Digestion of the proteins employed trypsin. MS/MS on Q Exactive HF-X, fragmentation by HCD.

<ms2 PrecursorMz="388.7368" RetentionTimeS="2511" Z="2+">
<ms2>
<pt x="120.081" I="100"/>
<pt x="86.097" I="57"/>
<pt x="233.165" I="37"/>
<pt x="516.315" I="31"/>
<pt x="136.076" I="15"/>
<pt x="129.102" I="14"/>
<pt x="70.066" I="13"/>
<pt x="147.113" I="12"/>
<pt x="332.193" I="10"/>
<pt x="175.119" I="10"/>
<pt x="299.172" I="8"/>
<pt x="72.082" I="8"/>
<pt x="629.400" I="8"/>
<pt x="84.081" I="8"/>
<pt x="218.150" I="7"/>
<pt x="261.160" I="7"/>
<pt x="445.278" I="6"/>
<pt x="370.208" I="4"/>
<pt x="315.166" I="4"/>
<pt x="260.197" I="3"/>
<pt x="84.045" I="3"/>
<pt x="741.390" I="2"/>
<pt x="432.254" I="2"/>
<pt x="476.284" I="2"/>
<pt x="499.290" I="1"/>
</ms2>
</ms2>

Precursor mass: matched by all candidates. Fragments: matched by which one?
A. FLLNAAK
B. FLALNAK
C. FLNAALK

Answer: B
How many b and y ions match? 5 for A, 7 for B and 5 for C.

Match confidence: very high, 99%
Marked peaks:
imm. K-NH3: 84.081
imm. L/I: 86.097
imm. F: 120.081
y1-H2O: 129.102
y1: 147.113
y2: 218.150
a2: 233.165
b2: 261.160
internal-ALN: 299.172
y3-NH3: 315.166
b3: 332.193
internal-ALNA: 370.208
b4: 445.278
y5-NH3: 499.290
y5: 516.315
y6: 629.400